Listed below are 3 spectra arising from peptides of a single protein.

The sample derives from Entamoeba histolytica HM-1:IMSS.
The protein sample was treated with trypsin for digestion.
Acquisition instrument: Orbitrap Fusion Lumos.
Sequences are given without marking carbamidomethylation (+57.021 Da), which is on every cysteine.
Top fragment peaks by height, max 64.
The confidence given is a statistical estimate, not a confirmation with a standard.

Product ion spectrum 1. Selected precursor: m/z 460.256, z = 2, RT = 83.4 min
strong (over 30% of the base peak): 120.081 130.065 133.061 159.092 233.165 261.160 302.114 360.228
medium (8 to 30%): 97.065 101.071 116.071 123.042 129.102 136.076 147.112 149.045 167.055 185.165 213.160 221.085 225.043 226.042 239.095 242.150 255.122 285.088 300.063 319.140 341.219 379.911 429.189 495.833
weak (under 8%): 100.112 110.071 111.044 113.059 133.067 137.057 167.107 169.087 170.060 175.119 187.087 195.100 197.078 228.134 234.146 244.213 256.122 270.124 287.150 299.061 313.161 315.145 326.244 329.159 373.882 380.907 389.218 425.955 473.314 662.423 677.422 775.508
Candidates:
- FLVLQWN (good)
Annotated peaks: Imm-Q (101.071); Imm-F (120.081); y1 (133.061); Imm-W (159.092); int(LV-CO) (185.165); int(LV) (213.160); a2 (233.165); int(LQ) (242.150); b2 (261.160); int(QW-CO) (287.150); y2-NH3 (302.114); int(QW) (315.145); y2 (319.140); int(LVL) (326.244); int(VLQ) (341.219); b3 (360.228); y3-H2O (429.189); b4 (473.314)

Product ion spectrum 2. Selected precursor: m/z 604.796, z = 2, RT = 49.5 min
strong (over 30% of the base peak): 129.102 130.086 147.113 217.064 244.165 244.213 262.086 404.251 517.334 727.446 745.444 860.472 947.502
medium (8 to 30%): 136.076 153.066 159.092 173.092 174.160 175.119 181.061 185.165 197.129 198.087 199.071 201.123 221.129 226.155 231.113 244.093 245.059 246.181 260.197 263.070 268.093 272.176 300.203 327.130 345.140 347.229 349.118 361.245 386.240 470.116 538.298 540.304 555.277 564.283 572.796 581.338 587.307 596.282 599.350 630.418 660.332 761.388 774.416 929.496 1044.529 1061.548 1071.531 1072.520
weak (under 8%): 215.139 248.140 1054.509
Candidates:
- M(+15.99)NSDDLLGTVK (firm)
Annotated peaks: y1-H2O (129.102); y1-NH3 (130.086); y1 (147.113); b2-CH4SO (198.087); int(TV) (201.123); b2-NH3 (245.059); y2 (246.181); b2 (262.086); y3 (347.229); b3 (349.118); y4-H2O (386.240); y4 (404.251); y5 (517.334); precursor-CH4SO++ (572.796); precursor-NH3++ (596.282); y6 (630.418); y7 (745.444); y8 (860.472); y9-H2O (929.496); y9 (947.502); y10-NH3 (1044.529); y10 (1061.548)

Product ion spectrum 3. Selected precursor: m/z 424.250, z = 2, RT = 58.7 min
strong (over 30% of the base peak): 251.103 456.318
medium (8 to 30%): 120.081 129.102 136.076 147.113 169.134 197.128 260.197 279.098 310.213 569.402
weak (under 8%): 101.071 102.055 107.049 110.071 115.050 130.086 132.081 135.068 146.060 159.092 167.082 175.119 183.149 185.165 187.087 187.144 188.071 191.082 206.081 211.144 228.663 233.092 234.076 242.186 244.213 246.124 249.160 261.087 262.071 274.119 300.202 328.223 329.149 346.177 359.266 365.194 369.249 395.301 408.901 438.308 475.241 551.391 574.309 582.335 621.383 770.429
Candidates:
- DYIPVLK (firm)
Annotated peaks: y1-H2O (129.102); y1-NH3 (130.086); Imm-Y (136.076); y1 (147.113); int(PV-CO) (169.134); int(IP-CO) (183.149); int(PV) (197.128); int(IP) (211.144); y4++ (228.663); y2-H2O (242.186); a2 (251.103); y2 (260.197); b2-H2O (261.087); b2 (279.098); int(IPV) (310.213); y3 (359.266); y4-H2O (438.308); y4 (456.318); y5 (569.402)

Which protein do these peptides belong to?
C2 domain containing protein (EHI_069950, C4MA60).

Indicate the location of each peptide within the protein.
MNSDDLLGTVK (73-83), DYIPVLK (154-160), FLVLQWN (316-322).

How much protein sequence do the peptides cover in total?
25 of 322 residues, which is 8%.